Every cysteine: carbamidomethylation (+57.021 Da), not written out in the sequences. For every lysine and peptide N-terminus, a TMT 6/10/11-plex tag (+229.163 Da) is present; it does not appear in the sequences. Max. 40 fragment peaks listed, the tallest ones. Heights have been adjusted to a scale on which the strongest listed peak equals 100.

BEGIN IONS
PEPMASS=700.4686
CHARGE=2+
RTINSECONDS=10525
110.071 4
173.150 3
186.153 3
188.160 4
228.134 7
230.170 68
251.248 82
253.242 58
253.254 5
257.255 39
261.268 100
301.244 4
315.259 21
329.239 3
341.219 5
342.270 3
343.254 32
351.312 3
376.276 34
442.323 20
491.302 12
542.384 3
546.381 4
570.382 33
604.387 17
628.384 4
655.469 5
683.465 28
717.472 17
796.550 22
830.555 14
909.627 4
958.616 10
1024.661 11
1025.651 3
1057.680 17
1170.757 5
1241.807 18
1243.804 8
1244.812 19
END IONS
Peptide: IVQLLIDK, 0.25; alternatively IVQLLLDK, 0.25; alternatively IVQILLDK, 0.25; alternatively LVQLLIDK, 0.25
The sequence fits with Ile and with Leu.
Measured neutral mass: 1398.923 Da
Peak identities for the first candidate:
230.170 whole tag
315.259 a1
341.219 internal-VQL
343.254 b1
376.276 y1
442.323 b2
491.302 y2
542.384 a3
570.382 b3
604.387 y3
655.469 a4
683.465 b4
717.472 y4
796.550 b5
830.555 y5
909.627 b6
958.616 y6
1024.661 b7
1057.680 y7

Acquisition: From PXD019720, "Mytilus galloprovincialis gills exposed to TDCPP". This sample is of Mytilus galloprovincialis origin. Sample conditions: run type: fraction series; material: gills; mixed conditions: control, solvent control (acetone) and TDCPP 10 µg/L at 7 and 28 days; extract: high pH reversed-phase peptide fraction; fraction: fraction 7. Protein digestion was performed with trypsin. Measurements were performed with LTQ Orbitrap Elite as the instrument.